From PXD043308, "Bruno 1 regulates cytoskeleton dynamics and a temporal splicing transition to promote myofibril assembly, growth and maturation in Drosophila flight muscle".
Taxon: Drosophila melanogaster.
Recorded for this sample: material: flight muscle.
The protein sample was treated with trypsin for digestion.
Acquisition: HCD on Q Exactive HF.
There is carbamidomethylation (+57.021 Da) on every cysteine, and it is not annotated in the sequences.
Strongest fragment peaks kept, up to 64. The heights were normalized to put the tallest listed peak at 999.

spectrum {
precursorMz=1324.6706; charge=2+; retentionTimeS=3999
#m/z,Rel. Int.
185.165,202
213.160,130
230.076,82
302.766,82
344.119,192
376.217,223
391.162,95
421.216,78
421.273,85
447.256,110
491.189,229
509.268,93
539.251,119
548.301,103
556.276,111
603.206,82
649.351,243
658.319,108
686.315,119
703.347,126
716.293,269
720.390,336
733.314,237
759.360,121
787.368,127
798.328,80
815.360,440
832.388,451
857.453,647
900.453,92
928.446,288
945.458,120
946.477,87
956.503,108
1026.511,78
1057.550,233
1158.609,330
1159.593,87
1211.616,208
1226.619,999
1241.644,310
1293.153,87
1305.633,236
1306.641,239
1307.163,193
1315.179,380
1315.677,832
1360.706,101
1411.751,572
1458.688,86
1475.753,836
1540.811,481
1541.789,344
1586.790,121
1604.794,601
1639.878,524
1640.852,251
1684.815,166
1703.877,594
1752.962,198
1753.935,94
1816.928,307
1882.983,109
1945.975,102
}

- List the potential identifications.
  VINDNFEIVEGLM[+15.9949]TTVHATTATQK (confidence 99%)

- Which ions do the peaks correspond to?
  376.22 is y3, 447.26 is y4, 548.30 is y5, 649.35 is y6, 720.39 is y7, 857.45 is y8, 956.50 is y9, 1057.55 is y10, 1158.61 is y11, 1305.63 is y12, 1475.75 is y14, 1604.79 is y15, 1703.88 is y16, 1816.93 is y17, 1945.98 is y18, 213.16 is b2, 556.28 is b5, 703.35 is b6, 832.39 is b7, 945.46 is b8, 1241.64 is y12-CH4SO, 1411.75 is y14-CH4SO, 1586.79 is y15-H2O, 900.45 is y17-NH3++, 539.25 is b5-NH3, 686.32 is b6-NH3, 815.36 is b7-NH3, 928.45 is b8-NH3, 1026.51 is b9-H2O, 185.17 is a2, 1315.68 is parent-H2O++, 230.08 is int. ND, 344.12 is int. NDN, 391.16 is int. NFE, 491.19 is int. NDNF, 1306.64 is y12 M+1

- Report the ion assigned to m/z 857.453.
  m/z: 857.453 | Ion: y8 | Description: the last 8 residues (HATTATQK), charge 1+

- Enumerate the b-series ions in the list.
  b2, b5, b6, b7 and b8.

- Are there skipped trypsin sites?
  No site was missed.